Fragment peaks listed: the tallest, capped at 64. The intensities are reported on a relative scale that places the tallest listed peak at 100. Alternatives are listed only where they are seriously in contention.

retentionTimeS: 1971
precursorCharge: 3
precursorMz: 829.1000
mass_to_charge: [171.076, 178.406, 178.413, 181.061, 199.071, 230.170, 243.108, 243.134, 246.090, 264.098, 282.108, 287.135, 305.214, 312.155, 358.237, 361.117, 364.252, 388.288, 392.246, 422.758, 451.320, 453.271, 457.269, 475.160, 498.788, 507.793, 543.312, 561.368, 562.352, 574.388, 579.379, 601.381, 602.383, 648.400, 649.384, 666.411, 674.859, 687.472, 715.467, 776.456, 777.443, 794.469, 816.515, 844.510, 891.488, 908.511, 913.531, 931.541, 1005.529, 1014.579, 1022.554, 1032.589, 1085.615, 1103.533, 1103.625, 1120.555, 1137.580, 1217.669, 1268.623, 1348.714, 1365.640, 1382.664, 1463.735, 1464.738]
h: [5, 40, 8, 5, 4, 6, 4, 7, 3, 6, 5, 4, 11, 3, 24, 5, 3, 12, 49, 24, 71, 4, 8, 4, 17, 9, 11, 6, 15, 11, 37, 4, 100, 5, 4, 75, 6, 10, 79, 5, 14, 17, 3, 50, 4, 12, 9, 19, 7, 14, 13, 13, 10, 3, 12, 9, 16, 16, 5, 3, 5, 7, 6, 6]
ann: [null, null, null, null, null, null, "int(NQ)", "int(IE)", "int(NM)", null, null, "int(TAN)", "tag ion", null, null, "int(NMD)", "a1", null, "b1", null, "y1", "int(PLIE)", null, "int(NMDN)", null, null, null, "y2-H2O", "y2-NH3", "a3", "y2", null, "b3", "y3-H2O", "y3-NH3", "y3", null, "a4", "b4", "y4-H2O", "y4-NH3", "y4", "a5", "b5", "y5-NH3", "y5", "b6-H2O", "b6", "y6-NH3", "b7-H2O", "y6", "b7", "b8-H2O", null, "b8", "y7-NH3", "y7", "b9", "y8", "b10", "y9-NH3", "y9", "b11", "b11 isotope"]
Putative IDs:
1) [TMTpro]-SPLIESTANMDNNQSQK[TMTpro] [99%]
Mods: a TMTpro tag on the N-terminus and a TMTpro tag on K17 | Molecular formula: C91[13C]14H175N25[15N]4O37S | Theoretical neutral mass: 2484.2775 Da | Backbone bonds with an ion: 15 of 16 | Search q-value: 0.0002 | Taxon: Homo sapiens | Precursor neutral mass: 2484.278 Da

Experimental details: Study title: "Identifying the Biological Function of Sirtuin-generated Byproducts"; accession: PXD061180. Taxon: Homo sapiens. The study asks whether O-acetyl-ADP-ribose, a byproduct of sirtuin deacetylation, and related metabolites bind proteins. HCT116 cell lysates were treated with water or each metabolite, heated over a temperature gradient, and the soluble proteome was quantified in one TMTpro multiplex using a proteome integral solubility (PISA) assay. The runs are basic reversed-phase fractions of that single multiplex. Conditions of this sample: strain: HCT116; material: cell lysate; extract: soluble fraction after 48-58 °C heat gradient; multiplexed treatments: water control, O-acetyl-ADP-ribose, ADP-ribose, nicotinamide, NAD, AMP (1 mM each). Cleaved with trypsin. Which instrument and fragmentation? Orbitrap Fusion Lumos and HCD.